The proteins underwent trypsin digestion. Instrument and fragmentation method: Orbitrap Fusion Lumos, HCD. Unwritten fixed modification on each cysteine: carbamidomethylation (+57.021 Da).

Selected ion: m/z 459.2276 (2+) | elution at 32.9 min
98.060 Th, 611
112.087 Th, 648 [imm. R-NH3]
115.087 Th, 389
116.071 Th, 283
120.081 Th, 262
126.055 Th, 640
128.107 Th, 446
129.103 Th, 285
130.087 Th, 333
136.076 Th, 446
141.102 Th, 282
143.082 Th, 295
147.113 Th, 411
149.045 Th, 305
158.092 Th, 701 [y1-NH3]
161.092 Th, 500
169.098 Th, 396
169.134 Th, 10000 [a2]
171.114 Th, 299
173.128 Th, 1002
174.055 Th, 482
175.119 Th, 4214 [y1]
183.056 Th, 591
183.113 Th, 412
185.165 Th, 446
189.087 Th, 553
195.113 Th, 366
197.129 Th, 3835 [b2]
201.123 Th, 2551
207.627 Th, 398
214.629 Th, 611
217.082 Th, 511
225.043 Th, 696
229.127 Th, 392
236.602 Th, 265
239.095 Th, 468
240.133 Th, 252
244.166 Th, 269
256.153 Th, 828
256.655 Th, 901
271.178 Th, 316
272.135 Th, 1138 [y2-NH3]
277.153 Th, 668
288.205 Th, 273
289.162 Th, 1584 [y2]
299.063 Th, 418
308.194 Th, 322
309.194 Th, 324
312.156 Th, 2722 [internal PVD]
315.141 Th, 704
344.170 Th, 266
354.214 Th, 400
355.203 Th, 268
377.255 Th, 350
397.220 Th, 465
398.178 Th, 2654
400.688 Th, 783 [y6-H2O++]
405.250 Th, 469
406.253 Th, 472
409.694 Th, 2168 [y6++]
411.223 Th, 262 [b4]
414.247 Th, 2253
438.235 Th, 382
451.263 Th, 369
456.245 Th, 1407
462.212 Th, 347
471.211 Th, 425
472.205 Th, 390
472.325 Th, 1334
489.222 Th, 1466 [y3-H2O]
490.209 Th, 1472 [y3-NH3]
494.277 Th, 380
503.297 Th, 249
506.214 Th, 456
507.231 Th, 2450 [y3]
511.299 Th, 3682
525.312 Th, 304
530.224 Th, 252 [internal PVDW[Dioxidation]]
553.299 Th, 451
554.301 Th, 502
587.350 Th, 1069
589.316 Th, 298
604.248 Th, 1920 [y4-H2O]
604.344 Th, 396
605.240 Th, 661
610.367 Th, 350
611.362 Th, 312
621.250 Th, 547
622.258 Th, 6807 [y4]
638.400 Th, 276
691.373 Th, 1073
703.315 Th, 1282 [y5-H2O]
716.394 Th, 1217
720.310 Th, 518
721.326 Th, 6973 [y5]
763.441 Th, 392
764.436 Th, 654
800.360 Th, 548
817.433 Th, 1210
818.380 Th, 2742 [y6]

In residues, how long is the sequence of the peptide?
7 residues long.

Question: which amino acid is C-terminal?
R = arginine.

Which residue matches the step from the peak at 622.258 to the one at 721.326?
The spacing of 99.068 matches valine (V), whose residue mass is 99.068.

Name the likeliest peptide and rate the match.
* VPVDW[Dioxidation]NR (confidence 90%)